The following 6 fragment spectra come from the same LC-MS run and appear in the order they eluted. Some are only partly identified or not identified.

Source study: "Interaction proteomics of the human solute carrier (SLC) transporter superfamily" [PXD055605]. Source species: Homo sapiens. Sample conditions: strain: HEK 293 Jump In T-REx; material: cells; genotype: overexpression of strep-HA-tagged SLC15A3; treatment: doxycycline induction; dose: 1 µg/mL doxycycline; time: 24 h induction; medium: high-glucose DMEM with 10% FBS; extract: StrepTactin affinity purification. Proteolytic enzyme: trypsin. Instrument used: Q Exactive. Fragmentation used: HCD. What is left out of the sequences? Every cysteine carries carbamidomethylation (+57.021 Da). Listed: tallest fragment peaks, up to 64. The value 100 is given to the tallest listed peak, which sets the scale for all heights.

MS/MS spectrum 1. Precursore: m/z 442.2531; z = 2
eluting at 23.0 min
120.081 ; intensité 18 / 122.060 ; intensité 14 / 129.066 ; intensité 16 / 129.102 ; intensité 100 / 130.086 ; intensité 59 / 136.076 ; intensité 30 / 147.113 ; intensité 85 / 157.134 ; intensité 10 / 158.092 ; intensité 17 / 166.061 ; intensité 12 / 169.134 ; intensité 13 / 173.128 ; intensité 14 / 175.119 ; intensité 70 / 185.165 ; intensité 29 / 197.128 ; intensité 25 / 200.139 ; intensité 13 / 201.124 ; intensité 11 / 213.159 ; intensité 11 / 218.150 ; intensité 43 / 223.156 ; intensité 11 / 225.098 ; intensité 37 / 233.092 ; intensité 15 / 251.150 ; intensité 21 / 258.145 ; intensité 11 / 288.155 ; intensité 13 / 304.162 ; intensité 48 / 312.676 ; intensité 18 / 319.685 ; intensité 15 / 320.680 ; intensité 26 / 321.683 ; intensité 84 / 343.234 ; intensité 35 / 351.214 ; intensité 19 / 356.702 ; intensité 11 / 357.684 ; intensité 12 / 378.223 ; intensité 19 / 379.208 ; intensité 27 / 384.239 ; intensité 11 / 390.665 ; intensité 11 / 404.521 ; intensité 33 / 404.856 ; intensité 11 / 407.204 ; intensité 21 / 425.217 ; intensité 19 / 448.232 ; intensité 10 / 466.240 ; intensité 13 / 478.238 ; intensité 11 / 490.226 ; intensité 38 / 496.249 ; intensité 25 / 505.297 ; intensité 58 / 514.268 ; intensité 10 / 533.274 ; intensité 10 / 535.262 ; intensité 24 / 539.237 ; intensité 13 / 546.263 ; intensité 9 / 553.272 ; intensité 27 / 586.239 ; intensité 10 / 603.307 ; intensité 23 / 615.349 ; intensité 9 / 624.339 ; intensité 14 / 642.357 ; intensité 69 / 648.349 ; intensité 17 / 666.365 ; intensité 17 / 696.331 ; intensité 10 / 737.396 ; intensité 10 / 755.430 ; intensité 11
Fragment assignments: 129.102 [y1-H2O]; 147.113 [y1]; 321.683 [y6^2]; 642.357 [y6]; 130.086 [y1-NH3]; 505.297 [y5]; 218.150 [y2]; 225.098 [HS internal]; 379.208 [b4]; 553.272 [b6]; 535.262 [b6-H2O]; 251.150 [IH internal]; 378.223 [y7^2]; 351.214 [a4]; 425.217 [IHSS internal]; 312.676 [y6-H2O^2]; 648.349 [b7-H2O]; 129.066 [b2]; 200.139 [y2-H2O]; 288.155 [SSI internal]; 466.240 [b5]; 223.156 [IH-CO internal]; 201.124 [y2-NH3]; 448.232 [b5-H2O]; 737.396 [b8]
Sequence: GAIHSSIAK
P(correct): 99%
Other contenders: none
Chemical formula: C38H66N12O12
Explained intensity: 53%
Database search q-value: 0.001
Protein: ATP synthase F(1) complex subunit gamma, mitochondrial (ATP5F1C, P36542)
Observed mass: 882.492 Da
Order not fixed by the main ion series: G1-A2

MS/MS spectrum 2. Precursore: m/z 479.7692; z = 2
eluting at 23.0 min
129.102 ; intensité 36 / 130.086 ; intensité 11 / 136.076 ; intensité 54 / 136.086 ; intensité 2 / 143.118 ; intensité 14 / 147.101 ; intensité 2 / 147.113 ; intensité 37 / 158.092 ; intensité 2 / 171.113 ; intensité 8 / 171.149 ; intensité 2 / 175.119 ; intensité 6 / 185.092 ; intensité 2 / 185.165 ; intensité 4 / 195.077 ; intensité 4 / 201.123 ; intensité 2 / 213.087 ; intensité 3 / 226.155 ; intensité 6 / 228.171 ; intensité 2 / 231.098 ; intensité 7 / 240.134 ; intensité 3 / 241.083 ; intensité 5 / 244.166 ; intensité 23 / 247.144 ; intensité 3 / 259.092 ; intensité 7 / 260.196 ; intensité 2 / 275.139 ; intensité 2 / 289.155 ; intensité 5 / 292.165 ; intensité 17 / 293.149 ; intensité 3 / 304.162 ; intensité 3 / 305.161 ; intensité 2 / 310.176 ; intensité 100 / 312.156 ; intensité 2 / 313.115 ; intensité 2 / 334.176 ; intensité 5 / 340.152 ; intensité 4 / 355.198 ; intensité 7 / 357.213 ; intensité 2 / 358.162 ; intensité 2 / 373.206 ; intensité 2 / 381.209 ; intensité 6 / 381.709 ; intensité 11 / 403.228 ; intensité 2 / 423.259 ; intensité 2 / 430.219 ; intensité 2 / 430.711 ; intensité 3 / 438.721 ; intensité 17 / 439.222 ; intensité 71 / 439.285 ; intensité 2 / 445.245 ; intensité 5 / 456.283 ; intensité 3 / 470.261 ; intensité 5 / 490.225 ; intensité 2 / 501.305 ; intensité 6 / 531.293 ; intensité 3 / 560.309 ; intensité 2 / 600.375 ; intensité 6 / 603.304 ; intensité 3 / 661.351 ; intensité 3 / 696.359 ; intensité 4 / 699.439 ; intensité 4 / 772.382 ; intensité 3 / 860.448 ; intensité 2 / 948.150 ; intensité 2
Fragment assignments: 439.222 [b4-H2O]; 147.113 [y1]; 129.102 [y1-H2O]; 244.166 [y2]; 130.086 [y1-NH3]; 231.098 [a2]; 355.198 [y3-H2O]; 259.092 [b2]; 226.155 [y2-H2O]; 501.305 [y4]; 600.375 [y5]; 241.083 [b2-H2O]; 470.261 [p-H2O^2]; 699.439 [y6]; 340.152 [b3-H2O]; 696.359 [b6-H2O]; 456.283 [EVVK internal]; 358.162 [b3]; 357.213 [VKE internal]; 373.206 [y3]
Sequence: EEVVKEPK picked at isotope +1
P(correct): 99%
Other contenders: none
Chemical formula: C42H72N10O15
Explained intensity: 43%
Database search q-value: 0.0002
Protein: Cell cycle and apoptosis regulator protein 2 (CCAR2, Q8N163)
Observed mass: 957.524 Da (M+1 peak)
Order not fixed by the main ion series: none

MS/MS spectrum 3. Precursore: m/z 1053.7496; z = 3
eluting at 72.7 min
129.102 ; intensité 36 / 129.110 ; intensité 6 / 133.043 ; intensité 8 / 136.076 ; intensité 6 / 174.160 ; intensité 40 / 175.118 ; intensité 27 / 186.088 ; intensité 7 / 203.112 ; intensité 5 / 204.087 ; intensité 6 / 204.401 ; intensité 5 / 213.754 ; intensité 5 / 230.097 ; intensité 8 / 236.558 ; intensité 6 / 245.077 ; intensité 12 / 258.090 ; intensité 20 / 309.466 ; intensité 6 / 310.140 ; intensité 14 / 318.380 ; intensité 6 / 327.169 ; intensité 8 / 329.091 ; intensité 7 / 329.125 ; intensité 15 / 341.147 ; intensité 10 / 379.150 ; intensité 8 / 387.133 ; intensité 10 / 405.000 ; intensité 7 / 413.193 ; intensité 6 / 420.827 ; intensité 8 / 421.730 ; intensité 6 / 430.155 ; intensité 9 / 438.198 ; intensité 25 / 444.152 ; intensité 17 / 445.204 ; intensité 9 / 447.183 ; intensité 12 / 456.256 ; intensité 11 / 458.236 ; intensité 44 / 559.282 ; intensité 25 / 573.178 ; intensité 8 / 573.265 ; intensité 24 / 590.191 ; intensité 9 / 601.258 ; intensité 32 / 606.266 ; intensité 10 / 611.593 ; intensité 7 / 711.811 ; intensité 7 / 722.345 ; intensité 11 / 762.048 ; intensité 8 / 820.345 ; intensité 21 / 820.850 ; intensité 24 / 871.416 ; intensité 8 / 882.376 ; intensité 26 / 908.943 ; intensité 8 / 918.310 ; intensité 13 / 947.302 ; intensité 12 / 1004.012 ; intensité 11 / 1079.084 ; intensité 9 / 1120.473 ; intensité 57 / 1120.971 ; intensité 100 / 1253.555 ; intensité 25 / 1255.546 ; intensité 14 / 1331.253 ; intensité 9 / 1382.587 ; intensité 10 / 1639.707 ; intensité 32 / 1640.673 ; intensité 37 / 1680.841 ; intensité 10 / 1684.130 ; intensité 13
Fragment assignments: 1120.971 [y20^2 13C]; 1120.473 [y20^2]; 458.236 [y4]; 601.258 [PPDQY internal]; 175.118 [y1]; 882.376 [y7]; 1253.555 [y12]; 438.198 [PPDQ internal]; 559.282 [y5]; 820.850 [y15^2 13C]; 820.345 [y15^2]; 444.152 [PCEG internal]; 329.125 [CPA internal]; 310.140 [PPD internal]; 918.310 [b8]; 245.077 [b2]; 722.345 [y6]; 1382.587 [y13]; 387.133 [PCE internal]; 341.147 [PDQ internal]; 430.155 [b4]; 590.191 [b5]; 133.043 [imm(C(cam))]; 136.076 [imm(Y)]
Sequence: DEQGCPACPPDQYPCEGGSGLCYTPADR picked at isotope +2
P(correct): 85%
Other contenders: none
Chemical formula: C128H189N37O49S4
Explained intensity: 54%
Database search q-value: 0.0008
Protein: Low-density lipoprotein receptor-related protein 3 (LRP3, O75074)
Observed mass: 3158.227 Da (M+2 peak)
Order not fixed by the main ion series: D1-E2, Q3-G4, P6-C8, P9-Y13, P14-C15, G17-L21, P25-D27

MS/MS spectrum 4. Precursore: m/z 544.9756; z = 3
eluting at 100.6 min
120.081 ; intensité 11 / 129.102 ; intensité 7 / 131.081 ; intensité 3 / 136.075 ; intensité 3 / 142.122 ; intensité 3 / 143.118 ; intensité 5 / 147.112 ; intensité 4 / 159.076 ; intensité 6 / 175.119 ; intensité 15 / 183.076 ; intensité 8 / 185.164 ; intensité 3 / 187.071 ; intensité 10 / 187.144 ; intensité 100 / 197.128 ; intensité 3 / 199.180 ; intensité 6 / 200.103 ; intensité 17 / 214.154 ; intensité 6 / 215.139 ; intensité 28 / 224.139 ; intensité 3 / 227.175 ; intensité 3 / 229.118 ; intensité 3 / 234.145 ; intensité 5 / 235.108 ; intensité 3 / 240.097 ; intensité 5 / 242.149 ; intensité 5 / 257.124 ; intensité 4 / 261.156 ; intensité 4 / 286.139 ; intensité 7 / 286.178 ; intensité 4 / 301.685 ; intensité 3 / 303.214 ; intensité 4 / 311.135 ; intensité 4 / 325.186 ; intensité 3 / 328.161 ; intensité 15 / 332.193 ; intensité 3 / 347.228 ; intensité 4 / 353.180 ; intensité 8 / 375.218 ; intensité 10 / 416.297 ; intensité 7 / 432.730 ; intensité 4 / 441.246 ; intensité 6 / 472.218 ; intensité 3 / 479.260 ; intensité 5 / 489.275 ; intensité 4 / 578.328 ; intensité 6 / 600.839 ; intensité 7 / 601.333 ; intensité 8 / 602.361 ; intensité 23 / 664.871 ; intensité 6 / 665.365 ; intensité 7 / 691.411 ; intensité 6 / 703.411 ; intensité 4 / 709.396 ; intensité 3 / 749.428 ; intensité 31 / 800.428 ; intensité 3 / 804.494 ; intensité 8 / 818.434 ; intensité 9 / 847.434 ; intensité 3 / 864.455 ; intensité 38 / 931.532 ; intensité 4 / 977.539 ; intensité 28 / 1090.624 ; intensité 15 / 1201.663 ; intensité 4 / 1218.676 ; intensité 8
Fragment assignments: 864.455 [y8]; 749.428 [y7]; 977.539 [y9]; 175.119 [y1]; 1090.624 [y10]; 120.081 [imm(F)]; 375.218 [y7^2]; 1218.676 [y11]; 601.333 [y11-NH3^2]; 600.839 [y11-H2O^2]; 1201.663 [y11-NH3]; 489.275 [y9^2]; 432.730 [y8^2]; 847.434 [y8-NH3]
Sequence: GWAVQLLDLTFAAAR picked at isotope +1
P(correct): 55%
Other contenders: none
Observed mass: 1631.905 Da (M+1 peak)

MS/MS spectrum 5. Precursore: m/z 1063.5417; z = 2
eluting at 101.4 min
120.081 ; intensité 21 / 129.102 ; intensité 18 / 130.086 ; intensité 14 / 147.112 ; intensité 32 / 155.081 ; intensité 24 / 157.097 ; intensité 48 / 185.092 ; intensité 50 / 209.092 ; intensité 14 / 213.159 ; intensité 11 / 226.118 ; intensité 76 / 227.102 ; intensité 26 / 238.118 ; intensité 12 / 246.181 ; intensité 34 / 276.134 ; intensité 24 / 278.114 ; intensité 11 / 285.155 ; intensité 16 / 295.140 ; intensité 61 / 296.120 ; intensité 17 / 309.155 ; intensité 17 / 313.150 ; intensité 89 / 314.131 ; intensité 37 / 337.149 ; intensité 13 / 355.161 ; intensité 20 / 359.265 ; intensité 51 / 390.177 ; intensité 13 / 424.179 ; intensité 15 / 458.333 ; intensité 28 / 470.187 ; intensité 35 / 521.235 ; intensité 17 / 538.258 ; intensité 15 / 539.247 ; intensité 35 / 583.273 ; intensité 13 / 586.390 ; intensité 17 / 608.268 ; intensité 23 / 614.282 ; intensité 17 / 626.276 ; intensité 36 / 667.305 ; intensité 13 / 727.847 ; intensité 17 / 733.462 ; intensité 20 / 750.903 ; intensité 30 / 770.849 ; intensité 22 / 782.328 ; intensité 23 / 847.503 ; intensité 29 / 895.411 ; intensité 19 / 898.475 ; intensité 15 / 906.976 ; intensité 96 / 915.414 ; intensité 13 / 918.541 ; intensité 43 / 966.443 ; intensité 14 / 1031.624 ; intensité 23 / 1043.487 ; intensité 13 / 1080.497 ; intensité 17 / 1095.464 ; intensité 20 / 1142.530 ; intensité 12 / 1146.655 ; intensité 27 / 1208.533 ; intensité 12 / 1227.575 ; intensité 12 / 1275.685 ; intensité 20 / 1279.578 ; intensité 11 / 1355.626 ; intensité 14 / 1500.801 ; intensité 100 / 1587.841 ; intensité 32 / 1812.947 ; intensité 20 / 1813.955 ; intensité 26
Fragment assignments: 1500.801 [y13]; 906.976 [y17^2]; 313.150 [SPQ internal]; 226.118 [PQ internal]; 295.140 [SPQ-H2O internal]; 359.265 [y3]; 185.092 [b2]; 157.097 [a2]; 918.541 [y8]; 314.131 [b3]; 626.276 [b7]; 470.187 [PQED internal]; 539.247 [b6]; 246.181 [y2]; 147.112 [y1]; 1587.841 [y14]; 750.903 [y13^2]; 847.503 [y7]; 458.333 [y4]; 1146.655 [y10]; 227.102 [PQ[+0.9840] internal]; 1813.955 [y17 13C]; 276.134 [FQ internal]; 155.081 [PG internal]; 1031.624 [y9]; 608.268 [b7-H2O]; 120.081 [imm(F)]; 1095.464 [b11]; 1812.947 [y17]; 355.161 [PQE internal]; 1275.685 [y11]; 733.462 [y6]; 129.102 [y1-H2O]; 296.120 [b3-H2O]; 586.390 [y5]; 521.235 [b6-H2O]; 898.475 [y17-NH3^2]; 538.258 [PGASPQ internal]; 130.086 [y1-NH3]; 337.149 [PQE-H2O internal]; 390.177 [NFQ internal]; 583.273 [PQEDI internal]; 1208.533 [b12]; 1279.578 [b13]; 213.159 [VL internal]
Sequence: SPQ[+0.9840]PGASPQEDIANFQVLVK
P(correct): 98%
Other contenders: none
Chemical formula: C94H148N24O32
Explained intensity: 83%
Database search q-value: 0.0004
Protein: Solute carrier family 15 member 3 (SLC15A3, Q8IY34)
Observed mass: 2125.069 Da
Order not fixed by the main ion series: S1-P2, P4-A6, P8-Q9

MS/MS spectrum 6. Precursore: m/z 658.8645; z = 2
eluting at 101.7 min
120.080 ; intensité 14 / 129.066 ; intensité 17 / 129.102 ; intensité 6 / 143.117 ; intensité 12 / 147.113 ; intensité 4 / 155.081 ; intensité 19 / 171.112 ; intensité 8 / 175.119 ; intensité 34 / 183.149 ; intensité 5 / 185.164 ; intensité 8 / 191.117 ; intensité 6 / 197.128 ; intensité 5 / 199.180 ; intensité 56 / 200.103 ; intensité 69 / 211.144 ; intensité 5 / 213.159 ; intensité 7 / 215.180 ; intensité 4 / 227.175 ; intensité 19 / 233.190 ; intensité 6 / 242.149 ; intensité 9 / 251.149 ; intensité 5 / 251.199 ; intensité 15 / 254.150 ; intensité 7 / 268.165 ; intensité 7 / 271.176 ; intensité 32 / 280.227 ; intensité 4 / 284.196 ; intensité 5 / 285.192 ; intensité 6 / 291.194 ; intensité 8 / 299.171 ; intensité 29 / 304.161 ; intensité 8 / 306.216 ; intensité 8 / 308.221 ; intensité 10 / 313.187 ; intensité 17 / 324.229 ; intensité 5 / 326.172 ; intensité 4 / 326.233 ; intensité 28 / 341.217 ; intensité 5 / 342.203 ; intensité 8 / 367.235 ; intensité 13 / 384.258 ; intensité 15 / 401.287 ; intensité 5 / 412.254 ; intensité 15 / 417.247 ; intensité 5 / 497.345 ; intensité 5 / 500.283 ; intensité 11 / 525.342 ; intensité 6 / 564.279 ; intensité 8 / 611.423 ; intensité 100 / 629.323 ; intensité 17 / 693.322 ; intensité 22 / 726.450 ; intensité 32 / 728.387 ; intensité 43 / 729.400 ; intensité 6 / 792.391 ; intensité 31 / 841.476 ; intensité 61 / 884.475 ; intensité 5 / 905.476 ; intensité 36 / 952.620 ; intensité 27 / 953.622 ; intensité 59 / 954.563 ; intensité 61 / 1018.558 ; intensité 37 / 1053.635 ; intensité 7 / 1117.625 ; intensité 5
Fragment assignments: 200.103 [b3]; 954.563 [y8-CH4SO]; 841.476 [y7-CH4SO]; 728.387 [y6-CH4SO]; 1018.558 [y8]; 905.476 [y7]; 175.119 [y1]; 271.176 [a4]; 792.391 [y6]; 299.171 [b4]; 693.322 [y5]; 629.323 [y5-CH4SO]; 129.066 [b2]; 384.258 [a5]; 412.254 [b5]; 500.283 [y4-CH4SO]; 242.149 [AAV internal]; 304.161 [y2]; 564.279 [y4]; 342.203 [LVE internal]; 1053.635 [y9-CH4SO]; 525.342 [b6]; 284.196 [AVL internal]; 417.247 [y3]; 1117.625 [y9]; 497.345 [a6]
Sequence: GAAVLLVEM[+15.9949]LER
P(correct): 99%
Other contenders: none
Chemical formula: C57H101N15O18S
Explained intensity: 51%
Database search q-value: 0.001
Protein: Solute carrier family 15 member 3 (SLC15A3, Q8IY34)
Observed mass: 1315.714 Da
Order not fixed by the main ion series: G1-A2